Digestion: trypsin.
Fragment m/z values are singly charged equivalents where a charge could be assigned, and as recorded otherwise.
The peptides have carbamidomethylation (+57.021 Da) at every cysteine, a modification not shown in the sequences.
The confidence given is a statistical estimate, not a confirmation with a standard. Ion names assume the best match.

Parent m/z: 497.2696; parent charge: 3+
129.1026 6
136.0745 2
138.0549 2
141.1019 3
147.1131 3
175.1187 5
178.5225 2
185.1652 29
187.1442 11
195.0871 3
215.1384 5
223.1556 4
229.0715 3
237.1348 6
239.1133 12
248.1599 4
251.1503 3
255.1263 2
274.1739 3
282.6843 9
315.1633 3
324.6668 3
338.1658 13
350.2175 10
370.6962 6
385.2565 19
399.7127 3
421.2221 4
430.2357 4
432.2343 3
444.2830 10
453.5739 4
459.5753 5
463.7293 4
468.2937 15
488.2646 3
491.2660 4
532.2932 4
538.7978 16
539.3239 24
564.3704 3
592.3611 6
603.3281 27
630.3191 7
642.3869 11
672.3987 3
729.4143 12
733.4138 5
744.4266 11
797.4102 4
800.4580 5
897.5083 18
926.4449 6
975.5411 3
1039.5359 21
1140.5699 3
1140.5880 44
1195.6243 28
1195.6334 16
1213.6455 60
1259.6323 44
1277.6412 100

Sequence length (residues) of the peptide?
Length: 13 residues.

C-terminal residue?
Arginine, i.e. R.

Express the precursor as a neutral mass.
1488.787 Da, found by subtracting 1.00728 from the m/z and multiplying the difference by 3.

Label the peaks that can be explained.
175.1187 y1 +R, 385.2565 y3 +PI, 532.2932 y4 +M(ox), 603.3281 y5 +A, 370.6962 y6++ +H, 797.4102 y7 +G, 926.4449 y8 +E, 463.7293 y8++, 1039.5359 y9 +L, 1140.5880 y10 +T, 1277.6412 y11 +H, 459.5753 y12+++ +V, 350.2175 b3 +LVH, 468.2937 y4-CH4SO, 733.4138 y7-CH4SO, 975.5411 y9-CH4SO, 1213.6455 y11-CH4SO, 1259.6323 y11-H2O, 630.3191 y11-H2O++, 185.1652 a2, 491.2660 precursor-H2O+++, 187.1442 int. TL-CO, 195.0871 int. GH, 215.1384 int. TL, 237.1348 int. VH, 239.1133 int. HT

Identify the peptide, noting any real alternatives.
LVHTLEGHAM(ox)PIR, probability 99%